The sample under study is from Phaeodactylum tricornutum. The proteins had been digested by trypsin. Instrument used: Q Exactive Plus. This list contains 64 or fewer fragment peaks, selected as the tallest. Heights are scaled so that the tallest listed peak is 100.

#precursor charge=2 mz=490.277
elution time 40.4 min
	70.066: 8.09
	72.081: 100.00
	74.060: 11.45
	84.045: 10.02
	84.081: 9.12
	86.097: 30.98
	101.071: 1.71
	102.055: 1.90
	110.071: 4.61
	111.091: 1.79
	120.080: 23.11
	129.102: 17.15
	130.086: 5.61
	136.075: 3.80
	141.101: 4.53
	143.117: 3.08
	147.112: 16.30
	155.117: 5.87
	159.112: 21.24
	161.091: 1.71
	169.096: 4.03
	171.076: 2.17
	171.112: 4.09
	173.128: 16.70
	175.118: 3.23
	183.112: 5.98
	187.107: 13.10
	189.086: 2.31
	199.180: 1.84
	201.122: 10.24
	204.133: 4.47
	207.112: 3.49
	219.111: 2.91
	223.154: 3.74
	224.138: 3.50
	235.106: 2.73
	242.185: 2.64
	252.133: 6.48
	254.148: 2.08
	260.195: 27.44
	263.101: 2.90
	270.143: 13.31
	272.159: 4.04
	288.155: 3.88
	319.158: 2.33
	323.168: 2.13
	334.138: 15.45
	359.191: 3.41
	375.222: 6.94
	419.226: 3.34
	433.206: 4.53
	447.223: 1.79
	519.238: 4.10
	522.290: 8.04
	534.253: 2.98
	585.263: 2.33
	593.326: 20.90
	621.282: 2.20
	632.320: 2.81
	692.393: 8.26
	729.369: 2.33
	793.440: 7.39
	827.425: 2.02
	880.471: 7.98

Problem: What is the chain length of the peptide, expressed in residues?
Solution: It has 9 residues.

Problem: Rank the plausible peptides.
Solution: {"VSTVAFDIK": "near certain, 99%"}

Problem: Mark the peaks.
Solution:
m/z 147.112: y1
m/z 260.195: y2
m/z 375.222: y3
m/z 522.290: y4
m/z 593.326: y5
m/z 692.393: y6
m/z 793.440: y7
m/z 880.471: y8
m/z 187.107: b2
m/z 288.155: b3
m/z 129.102: y1-H2O
m/z 130.086: y1-NH3
m/z 242.185: y2-H2O
m/z 169.096: b2-H2O
m/z 270.143: b3-H2O
m/z 159.112: a2
m/z 143.117: internal VA-CO
m/z 161.091: internal ST-CO
m/z 171.076: internal ST-H2O
m/z 171.112: internal VA
m/z 173.128: internal TV-CO
m/z 183.112: internal TV-H2O
m/z 189.086: internal ST
m/z 201.122: internal TV
m/z 219.111: internal AF
m/z 235.106: internal FD-CO
m/z 254.148: internal TVA-H2O
m/z 263.101: internal FD
m/z 272.159: internal TVA
m/z 334.138: internal AFD
m/z 359.191: internal STVA
m/z 419.226: internal TVAF
m/z 433.206: internal VAFD
m/z 447.223: internal AFDI
m/z 72.081: imm(V)
m/z 74.060: imm(T)
m/z 84.081: imm(K-NH3)
m/z 86.097: imm(L/I)
m/z 120.080: imm(F)

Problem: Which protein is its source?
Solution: Iron starvation induced protein (ISIP1, B7GA90), residues 351 to 359.